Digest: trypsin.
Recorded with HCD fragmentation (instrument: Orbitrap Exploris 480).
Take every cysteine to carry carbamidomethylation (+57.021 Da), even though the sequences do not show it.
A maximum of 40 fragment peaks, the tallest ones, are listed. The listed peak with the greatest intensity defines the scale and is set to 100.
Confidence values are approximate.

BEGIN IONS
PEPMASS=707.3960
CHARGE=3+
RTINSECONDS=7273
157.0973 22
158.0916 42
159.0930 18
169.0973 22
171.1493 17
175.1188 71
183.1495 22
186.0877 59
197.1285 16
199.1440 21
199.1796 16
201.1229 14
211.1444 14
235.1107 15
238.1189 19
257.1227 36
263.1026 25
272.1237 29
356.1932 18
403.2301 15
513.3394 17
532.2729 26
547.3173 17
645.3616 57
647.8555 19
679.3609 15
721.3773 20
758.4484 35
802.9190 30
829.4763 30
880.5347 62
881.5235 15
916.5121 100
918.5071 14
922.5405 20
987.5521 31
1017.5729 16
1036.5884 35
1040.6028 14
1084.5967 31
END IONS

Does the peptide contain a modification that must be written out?
No.

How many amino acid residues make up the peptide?
Residues: 20.

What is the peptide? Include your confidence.
NAAVKPLLDNPASAILEIDR
Reliability: 99%
Alternatives: nothing close

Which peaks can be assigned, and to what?
158.0916: a2
169.0973: PA internal
175.1188: y1
183.1495: PL-CO internal
186.0877: b2
211.1444: PL internal
257.1227: b3
356.1932: b4
403.2301: y3
532.2729: y4
645.3616: y5
758.4484: y6
829.4763: y7
916.5121: y8
922.5405: b9
987.5521: y9
1036.5884: b10
1084.5967: y10

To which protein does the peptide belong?
Aspartate-semialdehyde dehydrogenase (asd, Q1LKH8), residues 182 to 201.

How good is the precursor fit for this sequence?
Calculated m/z 707.3952 implies an error of +1.2 ppm.

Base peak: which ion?
What appears at m/z 916.5121 is y8, namely the last 8 residues (SAILEIDR), charge 1+.